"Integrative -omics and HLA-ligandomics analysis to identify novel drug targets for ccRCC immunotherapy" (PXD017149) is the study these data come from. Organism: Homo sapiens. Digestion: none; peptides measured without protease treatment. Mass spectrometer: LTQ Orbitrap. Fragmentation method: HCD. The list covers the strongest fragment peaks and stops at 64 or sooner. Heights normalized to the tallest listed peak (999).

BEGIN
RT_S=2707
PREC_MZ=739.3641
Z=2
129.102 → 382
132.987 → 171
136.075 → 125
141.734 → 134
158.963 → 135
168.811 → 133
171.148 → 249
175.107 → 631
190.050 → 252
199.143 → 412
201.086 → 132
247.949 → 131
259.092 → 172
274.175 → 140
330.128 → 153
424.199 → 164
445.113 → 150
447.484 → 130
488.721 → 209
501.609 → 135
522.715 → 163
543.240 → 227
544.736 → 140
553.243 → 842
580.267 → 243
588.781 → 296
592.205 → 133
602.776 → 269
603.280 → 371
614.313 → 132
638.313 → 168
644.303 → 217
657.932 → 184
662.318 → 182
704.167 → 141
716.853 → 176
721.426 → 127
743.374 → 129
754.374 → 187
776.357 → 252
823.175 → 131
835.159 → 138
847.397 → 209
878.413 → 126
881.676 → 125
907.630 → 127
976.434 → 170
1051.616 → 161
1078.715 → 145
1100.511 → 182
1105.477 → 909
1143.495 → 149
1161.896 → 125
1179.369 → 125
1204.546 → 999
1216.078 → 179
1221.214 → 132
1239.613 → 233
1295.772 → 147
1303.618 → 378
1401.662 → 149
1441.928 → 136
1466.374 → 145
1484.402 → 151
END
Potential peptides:
1. GEKM(+15.99)SINAEEVVVG (99%)
Modifications: oxidation on M4
Calculated monoisotopic mass: 1476.7130 Da
Cleavages seen: 7 of 13
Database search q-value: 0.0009
Protein's organism: Homo sapiens
Observed mass: 1476.714 Da
Stretches of unproven order: G1-I6, V13-G14
Peaks accounted for:
m/z 171.148: VV-CO internal
m/z 175.107: y2
m/z 199.143: VV internal
m/z 201.086: AE internal
m/z 259.092: EE internal
m/z 274.175: y3
m/z 330.128: AEE internal
m/z 424.199: b8^2+
m/z 488.721: b9^2+
m/z 553.243: b10^2+
m/z 602.776: b11^2+
m/z 603.280: b11^2+ M+1
m/z 644.303: b6-H2O
m/z 662.318: b6
m/z 776.357: b7
m/z 847.397: b8
m/z 976.434: b9
m/z 1105.477: b10
m/z 1204.546: b11
m/z 1239.613: b12-CH4SO
m/z 1303.618: b12